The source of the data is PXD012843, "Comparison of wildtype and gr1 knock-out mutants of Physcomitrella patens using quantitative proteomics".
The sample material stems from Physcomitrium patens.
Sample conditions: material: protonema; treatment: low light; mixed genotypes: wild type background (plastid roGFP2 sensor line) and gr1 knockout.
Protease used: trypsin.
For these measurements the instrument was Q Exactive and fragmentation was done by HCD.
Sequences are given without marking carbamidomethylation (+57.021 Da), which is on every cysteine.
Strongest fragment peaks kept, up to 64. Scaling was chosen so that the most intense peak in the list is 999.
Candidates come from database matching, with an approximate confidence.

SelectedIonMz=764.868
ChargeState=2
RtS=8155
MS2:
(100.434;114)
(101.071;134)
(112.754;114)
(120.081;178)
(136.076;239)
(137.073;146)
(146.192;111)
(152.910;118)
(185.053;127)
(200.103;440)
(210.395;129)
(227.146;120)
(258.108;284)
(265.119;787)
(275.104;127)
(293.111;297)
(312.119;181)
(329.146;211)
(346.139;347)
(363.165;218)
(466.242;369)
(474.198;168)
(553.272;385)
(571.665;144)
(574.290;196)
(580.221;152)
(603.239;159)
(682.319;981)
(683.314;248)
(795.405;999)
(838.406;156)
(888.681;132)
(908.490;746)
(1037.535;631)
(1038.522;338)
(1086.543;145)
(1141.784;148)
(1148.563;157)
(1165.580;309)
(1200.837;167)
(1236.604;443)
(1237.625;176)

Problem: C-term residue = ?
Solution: Arginine, symbol R.

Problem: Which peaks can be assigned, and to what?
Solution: 466.242 (y4), 553.272 (y5), 682.319 (y6), 795.405 (y7), 908.490 (y8), 1037.535 (y9), 1165.580 (y10), 1236.604 (y11), 293.111 (b2), 1148.563 (y10-17), 574.290 (y10-18(2+)), 275.104 (b2-18), 346.139 (b3-18), 474.198 (b4-18), 603.239 (b5-18), 265.119 (a2), 200.103 (internal-AQ), 258.108 (internal-QE), 329.146 (internal-AQE), 363.165 (internal-YAQ), 101.071 (imm(Q)), 120.081 (imm(F)), 136.076 (imm(Y))

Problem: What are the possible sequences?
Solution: EYAQELIESGSFR (confidence 99%)

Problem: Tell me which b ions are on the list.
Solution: b2.

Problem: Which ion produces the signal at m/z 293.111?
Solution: The ion b2 accounts for m/z 293.111: the first 2 residues (EY), charge 1+.